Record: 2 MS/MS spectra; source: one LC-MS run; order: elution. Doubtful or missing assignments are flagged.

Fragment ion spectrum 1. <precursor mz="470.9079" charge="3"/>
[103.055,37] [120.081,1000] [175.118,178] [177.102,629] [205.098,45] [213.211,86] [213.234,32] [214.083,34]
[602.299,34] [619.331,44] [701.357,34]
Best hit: GFSSGSAVVSGGSRR (confidence 60%); else something unlisted (confidence 40%)
Observed mass: 1409.702 Da
Ions assigned: 120.08: imm F | 175.12: y_1 | 177.10: a_2 | 205.10: b_2 | 602.30: y_6-NH3 | 619.33: y_6 | 701.36: y_7-NH3

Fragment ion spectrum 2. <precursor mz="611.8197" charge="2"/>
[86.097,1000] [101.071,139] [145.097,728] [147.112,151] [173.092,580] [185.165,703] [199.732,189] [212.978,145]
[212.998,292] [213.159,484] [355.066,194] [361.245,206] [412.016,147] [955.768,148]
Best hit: TAAENEFVTLK (confidence 60%); else something unlisted (confidence 40%)
Observed mass: 1221.625 Da
Ions assigned: 86.10: imm L/I | 145.10: a_2 | 147.11: y_1 | 173.09: b_2 | 361.25: y_3

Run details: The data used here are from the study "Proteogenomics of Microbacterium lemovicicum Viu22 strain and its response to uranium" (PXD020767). Biological source: Microbacterium sp. LEw-1055. Experimental condition: strain: Viu22. The enzyme used for digestion was trypsin. The peptides were measured on Q Exactive HF.